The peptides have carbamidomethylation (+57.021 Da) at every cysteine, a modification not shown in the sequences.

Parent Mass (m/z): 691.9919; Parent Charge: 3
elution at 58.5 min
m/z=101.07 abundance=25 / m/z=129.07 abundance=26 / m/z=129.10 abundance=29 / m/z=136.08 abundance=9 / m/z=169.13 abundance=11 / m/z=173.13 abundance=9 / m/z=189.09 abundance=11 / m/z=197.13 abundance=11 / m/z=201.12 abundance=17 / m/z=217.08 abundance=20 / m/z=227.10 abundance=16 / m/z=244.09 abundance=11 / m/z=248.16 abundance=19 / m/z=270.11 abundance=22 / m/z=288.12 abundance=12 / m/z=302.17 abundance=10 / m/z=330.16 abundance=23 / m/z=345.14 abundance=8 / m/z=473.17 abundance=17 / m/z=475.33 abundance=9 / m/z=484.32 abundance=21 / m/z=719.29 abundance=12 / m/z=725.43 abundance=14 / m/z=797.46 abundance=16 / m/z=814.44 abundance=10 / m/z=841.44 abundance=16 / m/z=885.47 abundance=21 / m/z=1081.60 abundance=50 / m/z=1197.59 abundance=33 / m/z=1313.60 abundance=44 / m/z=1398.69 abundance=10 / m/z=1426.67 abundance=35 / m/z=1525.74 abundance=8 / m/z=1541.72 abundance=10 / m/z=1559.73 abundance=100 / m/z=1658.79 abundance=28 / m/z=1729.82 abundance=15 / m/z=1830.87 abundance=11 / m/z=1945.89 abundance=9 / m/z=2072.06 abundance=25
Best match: GADTAVPSDGDKKLPEMDID
Posterior probability: 0.90
PTMs: none
Formula: C86H140N22O35S
Monoisotopic mass: 2072.9572 Da
Precursor error: -1.6 ppm
Protein: Heat shock 70 kDa protein 4 (Hspa4, Q61316)
Protein positions: 822-841
Neutral mass: 2072.954 Da
Ions assigned: 101.07 a2, 129.07 b2, 244.09 b3, 270.11 internal ADT-H2O, 288.12 internal ADT, 345.14 b4, 473.17 internal PEMD, 719.29 y6, 1541.72 y14-H2O, 1559.73 y14, 1658.79 y15, 1729.82 y16, 1830.87 y17, 1945.89 y18

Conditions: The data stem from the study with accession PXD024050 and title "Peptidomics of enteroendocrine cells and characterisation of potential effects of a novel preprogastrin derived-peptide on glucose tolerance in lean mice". Species sampled: Mus musculus. There was no protease digestion in this experiment. Recorded on Q Exactive.